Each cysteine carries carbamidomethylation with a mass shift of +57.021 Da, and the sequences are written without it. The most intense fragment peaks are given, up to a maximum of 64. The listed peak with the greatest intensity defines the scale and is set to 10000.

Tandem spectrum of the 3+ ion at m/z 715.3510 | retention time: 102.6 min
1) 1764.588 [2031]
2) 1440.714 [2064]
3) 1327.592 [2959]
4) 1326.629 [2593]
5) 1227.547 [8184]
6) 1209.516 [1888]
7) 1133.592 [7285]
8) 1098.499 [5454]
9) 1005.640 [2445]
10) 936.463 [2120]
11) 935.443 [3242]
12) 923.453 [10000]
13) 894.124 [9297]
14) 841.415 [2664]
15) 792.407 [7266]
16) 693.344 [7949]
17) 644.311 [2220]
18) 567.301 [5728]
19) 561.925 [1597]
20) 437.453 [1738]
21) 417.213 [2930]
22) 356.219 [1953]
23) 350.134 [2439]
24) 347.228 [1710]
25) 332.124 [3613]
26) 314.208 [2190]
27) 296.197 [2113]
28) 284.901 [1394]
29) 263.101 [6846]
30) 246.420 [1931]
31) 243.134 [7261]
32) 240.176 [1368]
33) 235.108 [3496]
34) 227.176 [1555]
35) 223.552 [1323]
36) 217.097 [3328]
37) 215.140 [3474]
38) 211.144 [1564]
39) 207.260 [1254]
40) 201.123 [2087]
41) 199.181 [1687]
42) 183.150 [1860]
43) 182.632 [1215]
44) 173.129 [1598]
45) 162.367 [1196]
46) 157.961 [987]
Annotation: 347.23 -> y3 +SLK, 644.31 -> y5 +CH, 935.44 -> y7 +YQ, 1098.50 -> y8 +Y, 1227.55 -> y9 +E, 1326.63 -> y10 +V, 841.42 -> y13^2 +LEL, 263.10 -> b2 +FD, 350.13 -> b3 +S, 1209.52 -> y9-H2O, 332.12 -> b3-H2O, 235.11 -> a2, 296.20 -> int SLL-H2O, 314.21 -> int SLL, 356.22 -> int LLE
Match: FDSLLELVEYYQCHSLK, 99%
Mass error: +0.7 ppm | Share of listed intensity explained: 33% | Backbone bonds with an ion: 9 of 16 | Source protein: Guanine nucleotide exchange factor VAV2 (VAV2, P52735) | Order not shown by the fragments: F1-D2, L5-L7, Y11-Q12, C13-H14, S15-K17

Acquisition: Material from Homo sapiens was analysed. Sample conditions: material: cells; genotype: EGFR T1041A; extract: EGFR immunoprecipitate; method: AP-MS, Q Exactive. Digestion of the proteins employed trypsin. The experiment used HCD for fragmentation.